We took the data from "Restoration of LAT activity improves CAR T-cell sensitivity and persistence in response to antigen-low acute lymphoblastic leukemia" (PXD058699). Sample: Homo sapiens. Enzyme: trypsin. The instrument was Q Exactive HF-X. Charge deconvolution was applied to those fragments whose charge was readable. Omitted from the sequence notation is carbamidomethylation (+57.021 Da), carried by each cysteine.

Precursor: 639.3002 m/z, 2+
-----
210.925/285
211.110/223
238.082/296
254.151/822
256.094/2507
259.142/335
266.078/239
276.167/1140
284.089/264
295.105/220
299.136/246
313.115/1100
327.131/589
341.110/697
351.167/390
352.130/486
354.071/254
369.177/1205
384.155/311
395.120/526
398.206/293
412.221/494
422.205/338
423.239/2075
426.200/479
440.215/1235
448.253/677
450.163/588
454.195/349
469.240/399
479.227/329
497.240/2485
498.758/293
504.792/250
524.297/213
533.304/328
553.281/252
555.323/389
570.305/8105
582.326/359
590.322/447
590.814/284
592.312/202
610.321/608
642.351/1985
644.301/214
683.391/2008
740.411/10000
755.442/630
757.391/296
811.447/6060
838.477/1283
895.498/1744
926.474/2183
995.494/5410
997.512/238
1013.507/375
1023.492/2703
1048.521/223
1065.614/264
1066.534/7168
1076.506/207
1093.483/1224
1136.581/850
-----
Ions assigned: y2 276.17 | y3 423.24 | y4 570.31 | y5 683.39 | y6 740.41 | y7 811.45 | y8 926.47 | y9 1093.48 | b3 352.13 | y2-NH3 259.14 | y4-NH3 553.28 | y9-H3PO4 995.49 | y10-H3PO4 1066.53 | b3-H3PO4 254.15 | b4-H3PO4 369.18 | b5-H3PO4 440.22 | b6-H3PO4 497.24 | b7-H3PO4 610.32 | b8-H3PO4 757.39 | AS(+79.97)D internal 354.07
Assignment: LAS(+79.97)DAGIFFTR [99%]
Modified residues: phosphorylation on S3
Calculated mass: 1276.5853 Da
Precursor mass error: +0.4 ppm
Intensity explained: 68%
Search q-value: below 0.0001
Species: Homo sapiens
Measured neutral mass: 1276.586 Da
Order not fixed by the main ion series: L1-A2, T10-R11